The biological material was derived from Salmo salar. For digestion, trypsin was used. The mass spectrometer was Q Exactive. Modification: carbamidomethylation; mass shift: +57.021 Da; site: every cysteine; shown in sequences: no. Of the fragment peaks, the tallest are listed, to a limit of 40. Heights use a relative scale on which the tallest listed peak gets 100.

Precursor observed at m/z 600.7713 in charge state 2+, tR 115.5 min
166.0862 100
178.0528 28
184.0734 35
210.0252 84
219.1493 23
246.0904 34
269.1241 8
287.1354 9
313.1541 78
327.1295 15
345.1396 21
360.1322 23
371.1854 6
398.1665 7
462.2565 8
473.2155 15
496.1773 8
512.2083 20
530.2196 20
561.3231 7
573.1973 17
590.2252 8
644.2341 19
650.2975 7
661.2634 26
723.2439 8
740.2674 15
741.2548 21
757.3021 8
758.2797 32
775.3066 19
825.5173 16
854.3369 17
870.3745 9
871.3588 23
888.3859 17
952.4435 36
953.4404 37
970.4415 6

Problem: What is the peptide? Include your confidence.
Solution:
- ANTENMNIFF, probability 99%

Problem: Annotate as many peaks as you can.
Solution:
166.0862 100 y1
178.0528 28 ?
184.0734 35 ?
210.0252 84 ?
219.1493 23 ?
246.0904 34 int NM
269.1241 8 b3-H2O
287.1354 9 b3
313.1541 78 y2
327.1295 15 int NTE-H2O
345.1396 21 int NTE
360.1322 23 int NMN
371.1854 6 ?
398.1665 7 b4-H2O
462.2565 8 ?
473.2155 15 int NMNI
496.1773 8 ?
512.2083 20 b5-H2O
530.2196 20 b5
561.3231 7 ?
573.1973 17 ?
590.2252 8 ?
644.2341 19 b6-NH3
650.2975 7 ?
661.2634 26 b6
723.2439 8 ?
740.2674 15 ?
741.2548 21 ?
757.3021 8 b7-H2O
758.2797 32 b7-NH3
775.3066 19 b7
825.5173 16 ?
854.3369 17 ?
870.3745 9 b8-H2O
871.3588 23 b8-NH3
888.3859 17 b8
952.4435 36 ?
953.4404 37 ?
970.4415 6 ?

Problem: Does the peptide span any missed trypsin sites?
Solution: Missed cleavages: none.

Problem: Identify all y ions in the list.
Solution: y1 and y2.

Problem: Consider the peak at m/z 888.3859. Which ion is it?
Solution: m/z 888.3859 is identified as b8, representing the first 8 residues (ANTENMNI), charge 1+.

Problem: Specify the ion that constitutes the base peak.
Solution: It is y1 at m/z 166.0862: the last residue (F), charge 1+.